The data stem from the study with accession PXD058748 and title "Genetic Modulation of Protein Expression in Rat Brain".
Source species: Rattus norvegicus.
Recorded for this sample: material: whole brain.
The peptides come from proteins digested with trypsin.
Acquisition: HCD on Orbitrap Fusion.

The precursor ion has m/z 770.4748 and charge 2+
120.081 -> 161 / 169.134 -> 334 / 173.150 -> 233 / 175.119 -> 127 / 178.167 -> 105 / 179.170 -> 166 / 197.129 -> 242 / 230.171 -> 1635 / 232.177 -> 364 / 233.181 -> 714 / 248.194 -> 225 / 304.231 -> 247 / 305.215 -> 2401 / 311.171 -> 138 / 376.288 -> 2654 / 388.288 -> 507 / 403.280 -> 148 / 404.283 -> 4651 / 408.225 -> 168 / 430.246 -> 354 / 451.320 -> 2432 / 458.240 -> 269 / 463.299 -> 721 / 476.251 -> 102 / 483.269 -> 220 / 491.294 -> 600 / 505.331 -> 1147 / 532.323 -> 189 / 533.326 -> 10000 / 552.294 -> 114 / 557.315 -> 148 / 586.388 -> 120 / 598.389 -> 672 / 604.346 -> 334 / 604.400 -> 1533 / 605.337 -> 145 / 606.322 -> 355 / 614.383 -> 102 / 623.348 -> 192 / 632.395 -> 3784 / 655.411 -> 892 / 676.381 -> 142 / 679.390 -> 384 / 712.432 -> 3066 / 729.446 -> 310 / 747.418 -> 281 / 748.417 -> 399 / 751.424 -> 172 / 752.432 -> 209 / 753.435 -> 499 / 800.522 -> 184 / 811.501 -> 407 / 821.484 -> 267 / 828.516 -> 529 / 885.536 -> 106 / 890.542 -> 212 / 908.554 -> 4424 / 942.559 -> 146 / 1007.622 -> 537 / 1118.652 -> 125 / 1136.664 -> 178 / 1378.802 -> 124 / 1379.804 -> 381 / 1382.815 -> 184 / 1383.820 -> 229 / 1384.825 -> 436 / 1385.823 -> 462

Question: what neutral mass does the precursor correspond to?
The calculation (m/z − 1.00728) × 2 returns 1538.935 Da.

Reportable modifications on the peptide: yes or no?
Yes. Modification list: a TMTpro tag on the N-terminus and a TMTpro tag on K9.

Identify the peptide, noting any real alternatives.
(tmtpro)-VEVPVGGFK(tmtpro)
Estimated confidence: 0.99

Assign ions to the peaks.
120.081 [F immonium]; 169.134 [internal-VP-CO]; 197.129 [internal-VP]; 305.215 [cleaved tag]; 311.171 [internal-PVGG]; 376.288 [a1]; 404.283 [b1]; 451.320 [y1]; 458.240 [internal-PVGGF]; 505.331 [a2]; 533.326 [b2]; 598.389 [y2]; 604.400 [a3]; 614.383 [b3-H2O]; 632.395 [b3]; 655.411 [y3]; 712.432 [y4]; 729.446 [b4]; 800.522 [a5]; 811.501 [y5]; 828.516 [b5]; 885.536 [b6]; 908.554 [y6]; 942.559 [b7]; 1007.622 [y7]; 1118.652 [y8-H2O]; 1136.664 [y8]

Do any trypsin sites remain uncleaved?
No missed sites.